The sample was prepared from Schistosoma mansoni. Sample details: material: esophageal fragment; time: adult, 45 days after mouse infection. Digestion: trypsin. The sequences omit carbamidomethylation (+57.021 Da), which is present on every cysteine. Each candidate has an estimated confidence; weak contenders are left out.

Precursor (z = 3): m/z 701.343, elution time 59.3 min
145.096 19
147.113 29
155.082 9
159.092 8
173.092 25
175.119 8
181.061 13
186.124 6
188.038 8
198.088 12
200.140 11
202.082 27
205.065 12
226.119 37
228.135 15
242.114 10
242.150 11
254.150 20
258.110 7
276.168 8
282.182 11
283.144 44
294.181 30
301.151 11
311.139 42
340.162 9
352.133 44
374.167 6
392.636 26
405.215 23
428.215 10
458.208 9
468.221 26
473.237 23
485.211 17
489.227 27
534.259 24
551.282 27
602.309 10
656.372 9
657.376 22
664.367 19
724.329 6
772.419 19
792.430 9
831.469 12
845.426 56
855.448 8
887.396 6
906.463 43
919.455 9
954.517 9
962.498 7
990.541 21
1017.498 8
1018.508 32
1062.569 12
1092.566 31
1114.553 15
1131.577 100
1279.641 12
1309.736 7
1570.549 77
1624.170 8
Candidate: ATSNVFGM[+15.9949]FPQNQIQEFK (strong, 90%)
Molecular formula: C94H140N24O29S; Share of listed intensity explained: 40%; Species: Schistosoma mansoni; Observed mass: 2101.007 Da; Residues whose order the peaks leave open: A1-T2, S3-N4, F6-F9, P10-Q11, Q15-E16
Ions assigned:
145.096 19 a2+
147.113 29 y1+
155.082 9 b2-H2O+
159.092 8 unknown
173.092 25 b2+
175.119 8 unknown
181.061 13 unknown
186.124 6 unknown
188.038 8 unknown
198.088 12 unknown
200.140 11 unknown
202.082 27 unknown
205.065 12 unknown
226.119 37 unknown
228.135 15 unknown
242.114 10 b3-H2O+
242.150 11 unknown
254.150 20 unknown
258.110 7 unknown
276.168 8 unknown
282.182 11 unknown
283.144 44 unknown
294.181 30 y2+
301.151 11 int SNV
311.139 42 unknown
340.162 9 int PQN
352.133 44 int FGM[+15.9949]
374.167 6 b4+
392.636 26 unknown
405.215 23 y3-H2O+
428.215 10 unknown
458.208 9 unknown
468.221 26 int PQNQ
473.237 23 b5+
485.211 17 unknown
489.227 27 unknown
534.259 24 y4-NH3+
551.282 27 y4+
602.309 10 unknown
656.372 9 unknown
657.376 22 unknown
664.367 19 y5+
724.329 6 unknown
772.419 19 unknown
792.430 9 y6+
831.469 12 unknown
845.426 56 unknown
855.448 8 unknown
887.396 6 unknown
906.463 43 y7+
919.455 9 unknown
954.517 9 unknown
962.498 7 unknown
990.541 21 unknown
1017.498 8 y8-NH3+
1018.508 32 unknown
1062.569 12 unknown
1092.566 31 unknown
1114.553 15 y9-NH3+
1131.577 100 y9+
1279.641 12 unknown
1309.736 7 unknown
1570.549 77 unknown
1624.170 8 unknown